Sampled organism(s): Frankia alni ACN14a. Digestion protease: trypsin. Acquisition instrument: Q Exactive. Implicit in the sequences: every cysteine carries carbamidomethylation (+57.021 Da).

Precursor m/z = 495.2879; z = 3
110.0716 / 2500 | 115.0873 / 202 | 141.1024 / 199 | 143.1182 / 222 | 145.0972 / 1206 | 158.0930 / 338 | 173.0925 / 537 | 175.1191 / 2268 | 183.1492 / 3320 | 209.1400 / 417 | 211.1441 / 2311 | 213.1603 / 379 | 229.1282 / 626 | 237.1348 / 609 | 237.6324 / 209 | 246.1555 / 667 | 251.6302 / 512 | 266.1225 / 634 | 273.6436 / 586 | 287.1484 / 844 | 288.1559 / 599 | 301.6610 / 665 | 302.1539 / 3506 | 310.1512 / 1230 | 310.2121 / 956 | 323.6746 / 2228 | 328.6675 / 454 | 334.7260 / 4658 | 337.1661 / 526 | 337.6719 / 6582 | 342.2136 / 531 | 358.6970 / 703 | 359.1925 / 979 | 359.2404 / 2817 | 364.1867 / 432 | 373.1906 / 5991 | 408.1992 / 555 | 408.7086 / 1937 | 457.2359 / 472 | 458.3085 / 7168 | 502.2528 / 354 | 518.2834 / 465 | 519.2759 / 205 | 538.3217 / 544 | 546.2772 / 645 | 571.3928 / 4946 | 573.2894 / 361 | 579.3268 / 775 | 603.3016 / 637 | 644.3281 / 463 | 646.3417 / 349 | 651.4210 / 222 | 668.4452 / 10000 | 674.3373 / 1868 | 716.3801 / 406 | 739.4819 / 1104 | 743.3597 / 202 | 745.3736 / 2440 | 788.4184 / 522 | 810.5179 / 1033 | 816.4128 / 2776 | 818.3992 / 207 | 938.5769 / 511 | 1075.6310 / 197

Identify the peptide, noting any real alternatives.
TAHVHGAAAPLVLAR
How sure: near certain

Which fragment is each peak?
{"175.1191": "y1", "246.1555": "y2", "359.2404": "y3", "458.3085": "y4", "571.3928": "y5", "668.4452": "y6", "334.7260": "y6 2+", "739.4819": "y7", "810.5179": "y8", "938.5769": "y10", "1075.6310": "y11", "538.3217": "y11 2+", "173.0925": "b2", "310.1512": "b3", "546.2772": "b5", "273.6436": "b5 2+", "603.3016": "b6", "302.1539": "b6 2+", "674.3373": "b7", "337.6719": "b7 2+", "745.3736": "b8", "373.1906": "b8 2+", "816.4128": "b9", "408.7086": "b9 2+", "457.2359": "b10 2+", "158.0930": "y1-NH3", "229.1282": "y2-NH3", "342.2136": "y3-NH3", "651.4210": "y6-NH3", "328.6675": "b7-H2O 2+", "364.1867": "b8-H2O 2+", "145.0972": "a2", "518.2834": "a5", "646.3417": "a7", "788.4184": "a9", "183.1492": "internal-PL-CO", "209.1400": "internal-HV-CO", "211.1441": "internal-PL", "213.1603": "internal-LV", "237.1348": "internal-HV", "266.1225": "internal-HGA", "310.2121": "internal-PLV", "110.0716": "imm(H)"}

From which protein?
Phenylalanine--tRNA ligase alpha subunit (pheS, Q0RFA3), residues 46 to 60.

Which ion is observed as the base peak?
The signal at m/z 668.4452 corresponds to y6, namely the last 6 residues (PLVLAR), charge 1+.